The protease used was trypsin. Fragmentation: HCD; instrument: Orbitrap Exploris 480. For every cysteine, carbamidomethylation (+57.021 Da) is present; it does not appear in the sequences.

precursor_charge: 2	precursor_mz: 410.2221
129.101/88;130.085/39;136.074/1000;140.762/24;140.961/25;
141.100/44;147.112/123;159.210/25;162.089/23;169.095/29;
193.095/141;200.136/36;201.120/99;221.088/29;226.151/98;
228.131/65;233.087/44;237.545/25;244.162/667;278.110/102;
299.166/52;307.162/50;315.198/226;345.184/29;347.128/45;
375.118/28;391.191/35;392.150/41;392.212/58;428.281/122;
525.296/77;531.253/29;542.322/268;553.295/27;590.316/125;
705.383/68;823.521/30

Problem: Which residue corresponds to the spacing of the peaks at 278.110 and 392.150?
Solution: It works out to 114.040, which fits asparagine (N) (residue mass 114.043).

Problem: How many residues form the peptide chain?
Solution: 8 residues long.

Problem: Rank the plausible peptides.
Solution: GGYNIAPK
ID confidence: 0.99

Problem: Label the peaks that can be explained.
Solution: 129.101: y1-H2O | 130.085: y1-NH3 | 136.074: immonium Y | 141.100: internal AP-CO | 147.112: y1 | 169.095: internal AP | 193.095: internal GY-CO | 200.136: internal NI-CO | 221.088: internal GY | 226.151: y2-H2O | 228.131: internal NI | 244.162: y2 | 278.110: b3 | 299.166: internal NIA | 315.198: y3 | 391.191: internal YNI | 392.150: b4 | 428.281: y4 | 525.296: y5-NH3 | 542.322: y5 | 705.383: y6

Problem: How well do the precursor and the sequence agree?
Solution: Calculated m/z: 410.2216; error: +1.2 ppm.

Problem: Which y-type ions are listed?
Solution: y1, y2, y3, y4, y5 and y6.

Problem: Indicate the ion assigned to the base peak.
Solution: Assignment for m/z 136.074: immonium Y, i.e. the immonium ion of tyrosine.

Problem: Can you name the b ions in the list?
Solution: b3 and b4.